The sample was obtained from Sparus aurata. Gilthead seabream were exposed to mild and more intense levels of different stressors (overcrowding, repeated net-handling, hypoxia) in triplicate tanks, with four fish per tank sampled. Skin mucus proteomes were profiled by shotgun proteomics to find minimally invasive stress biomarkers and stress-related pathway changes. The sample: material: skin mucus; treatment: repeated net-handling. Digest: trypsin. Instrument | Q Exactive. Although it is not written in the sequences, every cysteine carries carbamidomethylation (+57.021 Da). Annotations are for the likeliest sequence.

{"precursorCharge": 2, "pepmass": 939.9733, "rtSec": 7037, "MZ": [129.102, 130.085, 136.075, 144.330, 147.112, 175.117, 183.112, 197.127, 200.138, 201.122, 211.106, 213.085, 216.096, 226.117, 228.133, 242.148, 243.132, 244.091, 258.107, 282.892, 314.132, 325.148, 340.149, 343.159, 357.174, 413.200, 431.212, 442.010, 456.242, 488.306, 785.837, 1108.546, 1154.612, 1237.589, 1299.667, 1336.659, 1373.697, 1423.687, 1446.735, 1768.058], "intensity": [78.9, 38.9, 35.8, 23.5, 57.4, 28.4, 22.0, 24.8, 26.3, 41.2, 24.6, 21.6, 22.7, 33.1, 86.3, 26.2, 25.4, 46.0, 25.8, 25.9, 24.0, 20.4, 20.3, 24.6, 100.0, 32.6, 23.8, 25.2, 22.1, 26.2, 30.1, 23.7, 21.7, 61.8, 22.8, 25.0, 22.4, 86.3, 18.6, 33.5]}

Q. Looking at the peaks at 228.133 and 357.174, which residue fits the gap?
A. The gap comes to 129.041. The residue that fits is glutamate (E), residue mass 129.043.

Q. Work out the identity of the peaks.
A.
  147.112 y_1
  488.306 y_4
  1108.546 y_9
  1237.589 y_10
  1336.659 y_11
  1423.687 y_12
  228.133 b_2
  357.174 b_3
  456.242 b_4
  129.102 y_1-H2O
  130.085 y_1-NH3
  211.106 b_2-NH3
  340.149 b_3-NH3
  200.138 a_2
  216.096 internal NE-CO
  243.132 internal LE
  244.091 internal NE
  325.148 internal NEV-H2O
  343.159 internal NEV
  136.075 Y immonium

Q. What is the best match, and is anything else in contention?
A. LNEVSVEDYNIDVLEK, 99%